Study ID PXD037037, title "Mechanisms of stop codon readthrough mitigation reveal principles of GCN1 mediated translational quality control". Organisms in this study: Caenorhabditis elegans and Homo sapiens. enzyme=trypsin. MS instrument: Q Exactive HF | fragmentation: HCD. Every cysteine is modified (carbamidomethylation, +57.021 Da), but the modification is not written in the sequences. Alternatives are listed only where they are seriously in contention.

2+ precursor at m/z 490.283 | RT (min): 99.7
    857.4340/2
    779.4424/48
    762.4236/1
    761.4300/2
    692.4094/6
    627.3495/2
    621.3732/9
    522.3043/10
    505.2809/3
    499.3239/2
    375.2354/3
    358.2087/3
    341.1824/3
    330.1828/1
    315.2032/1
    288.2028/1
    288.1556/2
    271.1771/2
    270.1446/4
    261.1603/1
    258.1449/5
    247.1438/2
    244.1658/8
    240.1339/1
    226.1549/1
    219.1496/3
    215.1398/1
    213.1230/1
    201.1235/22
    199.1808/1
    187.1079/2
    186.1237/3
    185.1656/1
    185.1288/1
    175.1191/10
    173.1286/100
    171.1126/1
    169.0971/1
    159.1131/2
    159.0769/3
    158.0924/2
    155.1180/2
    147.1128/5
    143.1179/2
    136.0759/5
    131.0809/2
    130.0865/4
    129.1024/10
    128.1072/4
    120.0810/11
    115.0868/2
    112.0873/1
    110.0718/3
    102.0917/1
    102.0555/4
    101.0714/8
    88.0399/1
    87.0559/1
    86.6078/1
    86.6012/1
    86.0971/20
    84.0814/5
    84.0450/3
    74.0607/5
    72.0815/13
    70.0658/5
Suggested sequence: TVSAVFSLR - 99%
Modifications: none; Theoretical neutral mass: 978.5498 Da; Explained intensity: 77%; Bonds covered: 7 of 8; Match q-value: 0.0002; From protein: VWFA domain-containing protein (CELE_T19D12.4, O76836); Protein positions: 101-109
Peak annotations:
a2	173.1286
y7	779.4424
b2	201.1235
immonium L/I	86.0971
immonium V	72.0815
immonium F	120.0810
y1	175.1191
y4	522.3043
y5	621.3732
y6	692.4094
a1	74.0607
int VSA	258.1449
b3-18	270.1446
int VF-28	219.1496
int SA	159.0769
y3	375.2354
b4-18	341.1824
y3-17	358.2087
y4-17	505.2809
y1-17	158.0924
int AV-28	143.1179
int SA-28	131.0809
y7-18	761.4300
y2-17	271.1771
b3	288.1556
int VF	247.1438
int VS-28	159.1131
int VS	187.1079
int AV	171.1126
y2	288.2028
int VSA-18	240.1339
immonium R-17	112.0873
int VS-18	169.0971